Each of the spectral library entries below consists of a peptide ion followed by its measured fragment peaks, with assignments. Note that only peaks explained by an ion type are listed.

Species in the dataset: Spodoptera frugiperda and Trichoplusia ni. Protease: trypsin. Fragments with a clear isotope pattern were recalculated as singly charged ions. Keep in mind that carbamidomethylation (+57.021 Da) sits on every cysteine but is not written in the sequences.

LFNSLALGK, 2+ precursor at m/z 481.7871
120.081 448 imm(F)
129.103 36 y(1)-H2O
130.086 17 y(1)-NH3
147.113 37 y(1)
185.129 12 int. LA
186.124 30 y(2)-H2O
201.123 16 int. SL
202.082 39 int. NS
204.135 169 y(2)
233.165 717 a(2)
261.160 155 b(2)
262.118 48 int. FN
272.161 45 int. SLA
297.156 36 int. NSL-H2O
315.167 125 int. NSL
317.219 256 y(3)
331.138 13 int. FNS-H2O
349.149 16 int. FNS
375.203 22 b(3)
385.243 14 int. SLAL
386.204 231 int. NSLA
388.256 215 y(4)
444.227 19 b(4)-H2O
462.234 16 b(4)
501.340 107 y(5)
588.372 236 y(6)
628.345 14 b(6)-H2O
629.330 15 b(6)-NH3
646.359 13 b(6)
684.409 35 y(7)-H2O
685.390 133 y(7)-NH3
702.415 999 y(7)
831.470 18 y(8)-H2O
832.457 85 y(8)-NH3
849.485 494 y(8)
ID confidence: 99%